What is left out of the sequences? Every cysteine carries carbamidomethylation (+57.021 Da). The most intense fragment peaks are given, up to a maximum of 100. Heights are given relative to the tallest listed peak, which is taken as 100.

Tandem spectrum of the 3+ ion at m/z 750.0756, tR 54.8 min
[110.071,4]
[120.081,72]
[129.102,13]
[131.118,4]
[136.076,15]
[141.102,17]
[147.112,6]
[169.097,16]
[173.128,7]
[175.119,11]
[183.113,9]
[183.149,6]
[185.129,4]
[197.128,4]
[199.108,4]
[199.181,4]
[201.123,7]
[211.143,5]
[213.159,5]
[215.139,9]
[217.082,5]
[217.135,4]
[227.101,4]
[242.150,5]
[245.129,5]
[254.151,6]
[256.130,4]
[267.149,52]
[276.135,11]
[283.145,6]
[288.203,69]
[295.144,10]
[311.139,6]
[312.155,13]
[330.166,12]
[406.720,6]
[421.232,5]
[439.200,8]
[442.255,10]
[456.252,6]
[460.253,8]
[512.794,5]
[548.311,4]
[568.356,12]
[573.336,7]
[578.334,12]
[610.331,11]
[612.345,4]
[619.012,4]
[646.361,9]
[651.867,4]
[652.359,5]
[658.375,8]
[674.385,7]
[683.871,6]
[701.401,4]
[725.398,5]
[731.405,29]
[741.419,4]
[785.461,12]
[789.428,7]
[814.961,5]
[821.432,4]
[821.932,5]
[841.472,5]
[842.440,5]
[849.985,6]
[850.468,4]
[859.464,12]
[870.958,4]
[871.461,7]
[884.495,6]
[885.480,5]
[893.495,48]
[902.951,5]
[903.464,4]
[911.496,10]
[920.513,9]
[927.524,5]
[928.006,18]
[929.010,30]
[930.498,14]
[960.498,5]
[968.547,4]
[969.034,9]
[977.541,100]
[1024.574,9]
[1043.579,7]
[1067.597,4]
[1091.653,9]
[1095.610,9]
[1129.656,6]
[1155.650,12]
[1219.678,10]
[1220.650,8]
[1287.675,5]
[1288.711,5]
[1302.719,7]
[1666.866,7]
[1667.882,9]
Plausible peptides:
1. FFPASEALRSVLAQGTLGDLR - 99%
Formula: C101H162N28O30
Precursor error: +1.7 ppm
Explained intensity: 57%
Residues whose order the peaks leave open: A7-V11, G18-D19
Annotated peaks: 120.081: F immonium, 141.102: int. PA-CO, 169.097: int. PA, 175.119: y1, 185.129: int. AL, 197.128: int. TL-H2O, 213.159: int. VL, 215.139: int. TL, 217.082: int. SE, 217.135: int. FP-CO, 245.129: int. FP, 256.130: int. PAS, 267.149: a2, 288.203: y2, 295.144: b2, 421.232: y8-H2O++, 460.253: y4, 573.336: y5, 674.385: y6, 731.405: y7, 741.419: y14-NH3++, 785.461: y15++, 841.472: y16-NH3++, 842.440: y8-NH3, 849.985: y16++, 859.464: y8, 884.495: y17-H2O++, 893.495: y17++, 929.010: y18++, 930.498: y9, 968.547: y19-H2O++, 969.034: y19-NH3++, 977.541: y19++, 1043.579: y10

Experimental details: The sample: run type: standard. Fragmentation | HCD. These are synthetic peptides, not a digest.